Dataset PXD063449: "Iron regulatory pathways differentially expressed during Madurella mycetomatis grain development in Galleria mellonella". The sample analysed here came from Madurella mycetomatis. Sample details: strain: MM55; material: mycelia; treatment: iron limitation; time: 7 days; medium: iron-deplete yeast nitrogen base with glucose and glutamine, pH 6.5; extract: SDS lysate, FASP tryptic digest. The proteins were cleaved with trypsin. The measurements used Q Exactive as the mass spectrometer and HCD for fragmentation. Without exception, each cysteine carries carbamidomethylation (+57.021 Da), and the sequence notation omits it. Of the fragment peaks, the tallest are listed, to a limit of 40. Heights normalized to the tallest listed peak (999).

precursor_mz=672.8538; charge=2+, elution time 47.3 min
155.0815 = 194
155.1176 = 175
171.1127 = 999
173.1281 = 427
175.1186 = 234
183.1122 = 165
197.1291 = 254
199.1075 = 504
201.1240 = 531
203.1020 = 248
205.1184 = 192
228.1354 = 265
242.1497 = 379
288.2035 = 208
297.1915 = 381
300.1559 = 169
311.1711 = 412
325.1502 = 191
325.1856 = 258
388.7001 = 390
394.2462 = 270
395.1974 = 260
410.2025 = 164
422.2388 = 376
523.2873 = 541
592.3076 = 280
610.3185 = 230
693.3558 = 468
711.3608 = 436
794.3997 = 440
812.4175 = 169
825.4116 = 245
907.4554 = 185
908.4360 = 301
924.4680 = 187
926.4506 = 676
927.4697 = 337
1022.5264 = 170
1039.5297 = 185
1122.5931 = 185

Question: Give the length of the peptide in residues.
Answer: Length: 14 residues.

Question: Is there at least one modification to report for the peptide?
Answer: No modification to report.

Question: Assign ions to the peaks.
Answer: y2 at 205.1184, b2 at 199.1075, b5 at 410.2025, b6 at 523.2873, b7 at 610.3185, b8 at 711.3608, b9 at 812.4175, b10 at 926.4506, b11 at 1039.5297, b7-H2O at 592.3076, b8-H2O at 693.3558, b9-H2O at 794.3997, b10-H2O at 908.4360, b11-NH3 at 1022.5264, a2 at 171.1127, int PG at 155.0815, int IS-CO at 173.1281, int IS-H2O at 183.1122, int IS at 201.1240, int TT at 203.1020, int NL at 228.1354, int PGGI at 325.1856, int PPGGI at 422.2388

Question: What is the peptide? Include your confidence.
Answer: {"TPPGGISTTNLTVS": "98%"}